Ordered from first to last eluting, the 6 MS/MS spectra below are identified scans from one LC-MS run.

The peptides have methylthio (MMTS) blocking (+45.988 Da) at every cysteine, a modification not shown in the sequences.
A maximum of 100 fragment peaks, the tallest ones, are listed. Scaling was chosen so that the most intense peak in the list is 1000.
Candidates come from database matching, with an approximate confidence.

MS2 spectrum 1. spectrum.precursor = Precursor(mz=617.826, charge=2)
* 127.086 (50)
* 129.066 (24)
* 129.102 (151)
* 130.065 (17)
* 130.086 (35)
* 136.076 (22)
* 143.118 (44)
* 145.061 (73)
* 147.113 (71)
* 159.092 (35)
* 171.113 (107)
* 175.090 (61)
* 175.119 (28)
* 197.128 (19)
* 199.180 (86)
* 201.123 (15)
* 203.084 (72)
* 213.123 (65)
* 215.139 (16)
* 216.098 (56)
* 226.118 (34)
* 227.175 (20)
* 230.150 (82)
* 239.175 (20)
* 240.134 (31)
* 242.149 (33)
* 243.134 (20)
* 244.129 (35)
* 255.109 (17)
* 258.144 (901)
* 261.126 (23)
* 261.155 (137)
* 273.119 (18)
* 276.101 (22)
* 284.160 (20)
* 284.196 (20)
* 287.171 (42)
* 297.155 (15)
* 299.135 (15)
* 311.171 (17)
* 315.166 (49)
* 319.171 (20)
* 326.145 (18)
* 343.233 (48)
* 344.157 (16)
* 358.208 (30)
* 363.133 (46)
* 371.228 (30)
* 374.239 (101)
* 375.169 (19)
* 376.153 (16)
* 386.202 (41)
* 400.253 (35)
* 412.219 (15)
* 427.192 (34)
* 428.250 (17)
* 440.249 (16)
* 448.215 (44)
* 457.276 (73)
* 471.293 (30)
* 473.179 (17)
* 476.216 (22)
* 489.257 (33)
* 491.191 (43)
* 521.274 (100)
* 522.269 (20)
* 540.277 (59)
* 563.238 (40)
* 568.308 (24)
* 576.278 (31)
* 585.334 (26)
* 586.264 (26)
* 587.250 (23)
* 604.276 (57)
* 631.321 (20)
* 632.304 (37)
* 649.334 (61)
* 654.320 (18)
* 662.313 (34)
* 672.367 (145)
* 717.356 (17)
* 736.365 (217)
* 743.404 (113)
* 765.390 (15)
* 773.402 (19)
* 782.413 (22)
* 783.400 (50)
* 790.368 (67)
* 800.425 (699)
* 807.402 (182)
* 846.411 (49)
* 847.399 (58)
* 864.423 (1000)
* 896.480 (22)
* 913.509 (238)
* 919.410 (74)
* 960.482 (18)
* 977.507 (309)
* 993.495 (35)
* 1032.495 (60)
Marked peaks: 147.11 y_1+, 261.16 y_2+, 374.24 y_3+, 521.27 y_4+, 649.33 y_5+, 736.37 y_6+, 807.40 y_7+, 864.42 y_8+, 977.51 y_9+, 489.26 y_9++, 145.06 b_2+, 258.14 b_3+, 371.23 b_4+, 428.25 b_5+, 129.10 y_1-H2O+, 130.09 y_1-NH3+, 244.13 y_2-NH3+, 457.28 y_4-CH4SO+, 585.33 y_5-CH4SO+, 632.30 y_5-NH3+, 672.37 y_6-CH4SO+, 743.40 y_7-CH4SO+, 790.37 y_7-NH3+, 800.43 y_8-CH4SO+, 846.41 y_8-H2O+, 847.40 y_8-NH3+, 913.51 y_9-CH4SO+, 960.48 y_9-NH3+, 240.13 b_3-H2O+, 568.31 b_7-H2O+, 230.15 a_3+, 343.23 a_4+, 400.25 a_5+, 129.07 GA internal, 143.12 GI-CO internal, 171.11 GI internal, 199.18 II-CO internal, 216.10 SQ internal, 227.18 II internal, 242.15 IGA internal, 261.13 M[Oxidation]L internal, 276.10 QM[Oxidation] internal, 284.20 GII internal, 344.16 GASQ internal, 363.13 SQM[Oxidation] internal, 375.17 M[Oxidation]LN internal, 476.22 SQM[Oxidation]L internal
Match: SGIIGASQM[Oxidation]LNK, probability 0.99
Elemental formula: C51H91N15O18S; Calculated monoisotopic mass: 1233.6387 Da; Backbone bonds with an ion: 10 of 11; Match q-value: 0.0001; Measured neutral mass: 1233.637 Da; Stretches of unproven order: S1-G2

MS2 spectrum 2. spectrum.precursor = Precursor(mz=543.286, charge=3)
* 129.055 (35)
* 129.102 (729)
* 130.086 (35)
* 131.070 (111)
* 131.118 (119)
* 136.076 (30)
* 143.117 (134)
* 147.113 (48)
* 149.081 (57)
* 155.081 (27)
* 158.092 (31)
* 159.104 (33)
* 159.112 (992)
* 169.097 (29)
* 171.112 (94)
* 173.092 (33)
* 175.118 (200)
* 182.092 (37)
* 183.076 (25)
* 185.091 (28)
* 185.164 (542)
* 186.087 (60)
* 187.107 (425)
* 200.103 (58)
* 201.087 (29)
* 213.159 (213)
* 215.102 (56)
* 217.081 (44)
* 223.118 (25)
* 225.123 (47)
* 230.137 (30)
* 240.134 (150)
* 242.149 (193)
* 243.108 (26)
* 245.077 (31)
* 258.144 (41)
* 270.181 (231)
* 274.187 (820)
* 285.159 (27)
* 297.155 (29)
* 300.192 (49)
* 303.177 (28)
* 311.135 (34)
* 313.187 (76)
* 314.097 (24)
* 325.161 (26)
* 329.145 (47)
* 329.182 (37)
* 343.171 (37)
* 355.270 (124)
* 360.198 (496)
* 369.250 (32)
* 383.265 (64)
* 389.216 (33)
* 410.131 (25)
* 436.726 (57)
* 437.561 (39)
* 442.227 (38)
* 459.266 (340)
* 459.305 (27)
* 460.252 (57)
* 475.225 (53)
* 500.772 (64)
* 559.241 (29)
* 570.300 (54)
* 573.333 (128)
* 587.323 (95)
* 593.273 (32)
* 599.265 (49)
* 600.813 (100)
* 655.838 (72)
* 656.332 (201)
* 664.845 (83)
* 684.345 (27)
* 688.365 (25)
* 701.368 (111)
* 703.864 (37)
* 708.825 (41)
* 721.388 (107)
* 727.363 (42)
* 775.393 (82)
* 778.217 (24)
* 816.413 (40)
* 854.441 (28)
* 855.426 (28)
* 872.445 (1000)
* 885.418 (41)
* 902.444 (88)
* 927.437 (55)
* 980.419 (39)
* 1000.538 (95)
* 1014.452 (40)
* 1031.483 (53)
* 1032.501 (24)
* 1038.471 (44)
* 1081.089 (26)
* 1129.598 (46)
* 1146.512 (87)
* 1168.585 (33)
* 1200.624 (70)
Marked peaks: 175.12 y_1+, 303.18 y_2+, 360.20 y_3+, 459.27 y_4+, 230.14 y_4++, 587.32 y_5+, 701.37 y_6+, 902.44 y_8+, 1031.48 y_9+, 1146.51 y_10+, 213.16 b_2+, 270.18 b_3+, 383.27 b_4+, 158.09 y_1-NH3+, 343.17 y_3-NH3+, 570.30 y_5-NH3+, 684.35 y_6-NH3+, 885.42 y_8-NH3+, 1014.45 y_9-NH3+, 185.16 a_2+, 355.27 a_4+, 369.25 VGIV internal
Match: LVGIVDESNNQVGQR, probability 0.99
Elemental formula: C67H114N22O25; Calculated monoisotopic mass: 1626.8325 Da; Backbone bonds with an ion: 12 of 14; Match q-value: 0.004; Measured neutral mass: 1626.836 Da; Stretches of unproven order: L1-V2, S8-N9

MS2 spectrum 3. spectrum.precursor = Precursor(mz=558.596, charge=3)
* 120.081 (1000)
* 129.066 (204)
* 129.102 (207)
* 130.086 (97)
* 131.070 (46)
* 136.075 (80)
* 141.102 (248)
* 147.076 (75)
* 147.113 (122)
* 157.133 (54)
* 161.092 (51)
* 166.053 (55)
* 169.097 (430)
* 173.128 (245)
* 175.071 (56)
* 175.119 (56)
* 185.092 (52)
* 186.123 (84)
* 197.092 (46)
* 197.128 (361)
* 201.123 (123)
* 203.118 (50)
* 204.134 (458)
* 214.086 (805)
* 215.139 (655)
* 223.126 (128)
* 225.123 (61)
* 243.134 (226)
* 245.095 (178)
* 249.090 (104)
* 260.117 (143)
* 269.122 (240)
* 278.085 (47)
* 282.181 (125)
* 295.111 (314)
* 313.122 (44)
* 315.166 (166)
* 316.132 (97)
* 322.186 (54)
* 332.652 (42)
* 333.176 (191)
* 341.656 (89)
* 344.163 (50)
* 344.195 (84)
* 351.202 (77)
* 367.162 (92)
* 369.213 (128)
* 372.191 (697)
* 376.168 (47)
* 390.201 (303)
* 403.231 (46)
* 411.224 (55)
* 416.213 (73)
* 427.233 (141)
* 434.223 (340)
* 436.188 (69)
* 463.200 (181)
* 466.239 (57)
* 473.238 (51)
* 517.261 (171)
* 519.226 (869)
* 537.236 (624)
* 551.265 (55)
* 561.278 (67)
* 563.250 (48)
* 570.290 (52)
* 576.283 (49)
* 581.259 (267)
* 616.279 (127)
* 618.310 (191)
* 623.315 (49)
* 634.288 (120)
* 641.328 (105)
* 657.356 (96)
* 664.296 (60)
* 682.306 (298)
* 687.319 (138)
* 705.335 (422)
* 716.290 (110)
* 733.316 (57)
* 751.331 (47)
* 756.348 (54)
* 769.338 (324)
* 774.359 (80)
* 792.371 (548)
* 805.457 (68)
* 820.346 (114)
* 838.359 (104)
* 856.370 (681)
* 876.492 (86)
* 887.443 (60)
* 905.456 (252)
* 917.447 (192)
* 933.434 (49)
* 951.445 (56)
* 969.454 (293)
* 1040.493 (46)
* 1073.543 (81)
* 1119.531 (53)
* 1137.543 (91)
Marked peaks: 147.11 y_1+, 204.13 y_2+, 333.18 y_3+, 434.22 y_4+, 581.26 y_5+, 682.31 y_6+, 341.66 y_6++, 769.34 y_7+, 856.37 y_8+, 969.45 y_9+, 1040.49 y_10+, 1137.54 y_11+, 243.13 b_2+, 390.20 b_3+, 537.24 b_4+, 634.29 b_5+, 129.10 y_1-H2O+, 130.09 y_1-NH3+, 186.12 y_2-H2O+, 315.17 y_3-H2O+, 416.21 y_4-H2O+, 517.26 y_5-CH4SO+, 563.25 y_5-H2O+, 618.31 y_6-CH4SO+, 664.30 y_6-H2O+, 332.65 y_6-H2O++, 705.34 y_7-CH4SO+, 751.33 y_7-H2O+, 376.17 y_7-H2O++, 792.37 y_8-CH4SO+, 838.36 y_8-H2O+, 905.46 y_9-CH4SO+, 951.45 y_9-H2O+, 1073.54 y_11-CH4SO+, 1119.53 y_11-H2O+, 225.12 b_2-H2O+, 372.19 b_3-H2O+, 473.24 b_4-CH4SO+, 519.23 b_4-H2O+, 570.29 b_5-CH4SO+, 616.28 b_5-H2O+, 641.33 b_6-CH4SO+, 687.32 b_6-H2O+, 215.14 a_2+, 141.10 PA-CO internal, 147.08 SS-CO internal, 169.10 PA internal, 173.13 LS-CO internal, 175.07 SS internal, 201.12 LS internal, 245.10 M[Oxidation]P internal, 249.09 TM[Oxidation] internal, 282.18 PAL internal, 295.11 FM[Oxidation] internal, 316.13 M[Oxidation]PA internal, 369.21 PALS internal, 463.20 FM[Oxidation]PA internal, 120.08 imm(F)
Match: EIFM[Oxidation]PALSSTM[Oxidation]TEGK, probability 0.99
Elemental formula: C71H116N16O26S2; Calculated monoisotopic mass: 1672.7688 Da; Backbone bonds with an ion: 13 of 14; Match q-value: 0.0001; Measured neutral mass: 1672.766 Da; Stretches of unproven order: E1-I2

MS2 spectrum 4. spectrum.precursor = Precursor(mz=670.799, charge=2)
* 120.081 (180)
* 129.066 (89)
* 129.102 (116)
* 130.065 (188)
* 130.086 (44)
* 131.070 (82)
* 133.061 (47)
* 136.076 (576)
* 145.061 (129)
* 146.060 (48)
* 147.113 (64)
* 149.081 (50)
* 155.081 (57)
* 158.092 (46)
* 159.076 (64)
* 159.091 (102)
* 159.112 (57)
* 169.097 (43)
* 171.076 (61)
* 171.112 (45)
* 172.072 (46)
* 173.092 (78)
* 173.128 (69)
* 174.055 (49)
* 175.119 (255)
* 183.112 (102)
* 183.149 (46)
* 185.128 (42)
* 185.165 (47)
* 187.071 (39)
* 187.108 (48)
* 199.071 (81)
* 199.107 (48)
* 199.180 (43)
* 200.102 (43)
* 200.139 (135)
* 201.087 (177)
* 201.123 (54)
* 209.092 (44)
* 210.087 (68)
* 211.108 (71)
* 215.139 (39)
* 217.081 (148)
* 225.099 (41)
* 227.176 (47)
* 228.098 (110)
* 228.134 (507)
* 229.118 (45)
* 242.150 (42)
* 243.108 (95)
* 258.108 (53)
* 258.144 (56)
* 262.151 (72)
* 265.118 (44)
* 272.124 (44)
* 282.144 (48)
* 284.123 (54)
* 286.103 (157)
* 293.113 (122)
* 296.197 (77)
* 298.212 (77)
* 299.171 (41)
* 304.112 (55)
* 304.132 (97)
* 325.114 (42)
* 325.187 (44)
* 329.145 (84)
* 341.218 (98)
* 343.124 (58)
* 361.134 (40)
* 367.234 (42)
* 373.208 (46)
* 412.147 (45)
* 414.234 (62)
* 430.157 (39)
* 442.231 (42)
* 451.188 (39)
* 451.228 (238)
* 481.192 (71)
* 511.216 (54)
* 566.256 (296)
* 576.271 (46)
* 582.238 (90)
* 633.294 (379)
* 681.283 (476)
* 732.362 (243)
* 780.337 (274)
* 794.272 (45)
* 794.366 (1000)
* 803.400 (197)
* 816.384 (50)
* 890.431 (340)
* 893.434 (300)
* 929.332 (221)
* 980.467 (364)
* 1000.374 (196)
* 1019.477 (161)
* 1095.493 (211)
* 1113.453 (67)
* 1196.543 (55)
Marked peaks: 175.12 y_1+, 451.23 y_3+, 566.26 y_4+, 681.28 y_5+, 794.37 y_6+, 893.43 y_7+, 980.47 y_8+, 1095.49 y_9+, 1196.54 y_10+, 145.06 b_2+, 361.13 b_4+, 158.09 y_1-NH3+, 228.10 b_3-H2O+, 343.12 b_4-H2O+, 430.16 b_5-H2O+, 286.10 STD-H2O internal, 304.11 STD internal, 120.08 imm(F)
Match: GSTDSVLDDFER, probability 0.99
Elemental formula: C55H85N15O24; Calculated monoisotopic mass: 1339.5892 Da; Backbone bonds with an ion: 9 of 11; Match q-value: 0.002; Measured neutral mass: 1339.583 Da; Stretches of unproven order: G1-S2, F10-E11

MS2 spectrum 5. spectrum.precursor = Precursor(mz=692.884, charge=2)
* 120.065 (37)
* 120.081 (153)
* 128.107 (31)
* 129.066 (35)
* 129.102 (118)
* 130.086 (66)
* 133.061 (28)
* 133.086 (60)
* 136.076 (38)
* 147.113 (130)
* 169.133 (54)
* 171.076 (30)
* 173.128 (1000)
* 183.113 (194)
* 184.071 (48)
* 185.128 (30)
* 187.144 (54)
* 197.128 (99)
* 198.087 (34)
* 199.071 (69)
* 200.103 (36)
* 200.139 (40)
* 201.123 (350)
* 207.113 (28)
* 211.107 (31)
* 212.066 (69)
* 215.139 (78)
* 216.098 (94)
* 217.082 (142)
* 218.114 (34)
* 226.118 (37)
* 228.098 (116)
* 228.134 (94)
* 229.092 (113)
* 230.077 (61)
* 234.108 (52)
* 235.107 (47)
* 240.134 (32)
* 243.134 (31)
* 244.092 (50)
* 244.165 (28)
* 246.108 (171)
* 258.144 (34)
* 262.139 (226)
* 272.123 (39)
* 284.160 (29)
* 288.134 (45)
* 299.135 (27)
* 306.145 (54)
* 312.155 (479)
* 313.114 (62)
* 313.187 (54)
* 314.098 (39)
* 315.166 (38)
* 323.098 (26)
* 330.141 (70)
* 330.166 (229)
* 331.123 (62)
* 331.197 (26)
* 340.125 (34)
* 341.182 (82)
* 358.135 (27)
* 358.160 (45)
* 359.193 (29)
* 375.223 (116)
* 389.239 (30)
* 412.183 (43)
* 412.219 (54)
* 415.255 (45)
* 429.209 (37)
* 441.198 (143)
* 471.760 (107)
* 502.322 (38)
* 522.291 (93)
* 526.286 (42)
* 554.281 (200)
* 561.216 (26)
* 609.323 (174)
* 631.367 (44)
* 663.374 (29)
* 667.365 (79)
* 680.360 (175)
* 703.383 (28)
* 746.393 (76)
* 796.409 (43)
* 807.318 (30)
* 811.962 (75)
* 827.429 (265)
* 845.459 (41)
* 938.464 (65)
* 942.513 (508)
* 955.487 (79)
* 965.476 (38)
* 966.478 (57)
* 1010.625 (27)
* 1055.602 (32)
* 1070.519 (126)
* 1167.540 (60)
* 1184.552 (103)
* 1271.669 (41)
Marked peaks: 147.11 y_1+, 389.24 y_3+, 502.32 y_4+, 631.37 y_5+, 746.39 y_6+, 845.46 y_7+, 942.51 y_8+, 471.76 y_8++, 1055.60 y_9+, 1271.67 y_11+, 201.12 b_2+, 330.17 b_3+, 129.10 y_1-H2O+, 130.09 y_1-NH3+, 258.14 y_2-H2O+, 183.11 b_2-H2O+, 312.16 b_3-H2O+, 522.29 b_5-H2O+, 173.13 a_2+, 358.16 DEL internal, 441.20 PVDE internal, 554.28 PVDEL internal, 667.37 PVDELI internal
Match: ISEIPVDELIEK, probability 0.99
Elemental formula: C62H105N13O22; Calculated monoisotopic mass: 1383.7497 Da; Backbone bonds with an ion: 10 of 11; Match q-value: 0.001; Measured neutral mass: 1383.753 Da; Stretches of unproven order: I10-E11

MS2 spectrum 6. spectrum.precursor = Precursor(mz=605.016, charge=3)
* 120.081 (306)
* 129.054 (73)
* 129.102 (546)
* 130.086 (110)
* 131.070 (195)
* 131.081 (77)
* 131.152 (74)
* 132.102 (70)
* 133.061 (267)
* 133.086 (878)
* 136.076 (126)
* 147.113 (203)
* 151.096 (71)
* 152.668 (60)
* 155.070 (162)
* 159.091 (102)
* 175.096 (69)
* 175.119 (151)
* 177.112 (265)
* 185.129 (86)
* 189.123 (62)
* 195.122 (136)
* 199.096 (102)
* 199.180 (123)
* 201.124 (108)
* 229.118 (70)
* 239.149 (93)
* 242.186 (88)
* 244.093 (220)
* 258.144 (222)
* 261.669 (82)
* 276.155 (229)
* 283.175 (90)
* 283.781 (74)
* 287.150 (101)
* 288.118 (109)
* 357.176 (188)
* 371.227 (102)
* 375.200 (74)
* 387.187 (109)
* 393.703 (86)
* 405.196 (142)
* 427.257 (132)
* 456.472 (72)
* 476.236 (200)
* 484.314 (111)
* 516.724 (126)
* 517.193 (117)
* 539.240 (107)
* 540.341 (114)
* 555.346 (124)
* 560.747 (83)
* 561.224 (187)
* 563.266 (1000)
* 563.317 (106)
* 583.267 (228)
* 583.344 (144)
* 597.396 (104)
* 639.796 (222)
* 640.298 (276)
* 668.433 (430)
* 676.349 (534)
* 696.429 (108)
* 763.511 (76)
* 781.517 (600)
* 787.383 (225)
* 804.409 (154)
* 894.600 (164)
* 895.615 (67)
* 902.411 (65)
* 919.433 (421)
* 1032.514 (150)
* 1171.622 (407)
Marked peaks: 147.11 y_1+, 276.16 y_2+, 405.20 y_3+, 476.24 y_4+, 563.27 y_5+, 676.35 y_6+, 804.41 y_7+, 919.43 y_8+, 1032.51 y_9+, 242.19 b_2+, 484.31 b_4+, 597.40 b_5+, 668.43 b_6+, 781.52 b_7+, 894.60 b_8+, 129.10 y_1-H2O+, 130.09 y_1-NH3+, 258.14 y_2-H2O+, 387.19 y_3-H2O+, 787.38 y_7-NH3+, 393.70 y_7-H2O++, 902.41 y_8-NH3+, 763.51 b_7-H2O+, 185.13 LA internal, 201.12 IS internal, 229.12 LD internal, 244.09 DQ internal, 288.12 SAE internal, 357.18 LDQ internal, 371.23 KLE internal, 427.26 LELA internal
Match: IKLELALLDQISAEEK, probability 0.99
Elemental formula: C81H141N19O27; Calculated monoisotopic mass: 1812.0244 Da; Backbone bonds with an ion: 13 of 15; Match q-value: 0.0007; Measured neutral mass: 1812.026 Da; Stretches of unproven order: I1-K2, L3-E4

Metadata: Sample organism: Marchantia polymorpha. Proteins were cut into peptides with trypsin. Spectra were recorded on Orbitrap Exploris 480 using HCD fragmentation.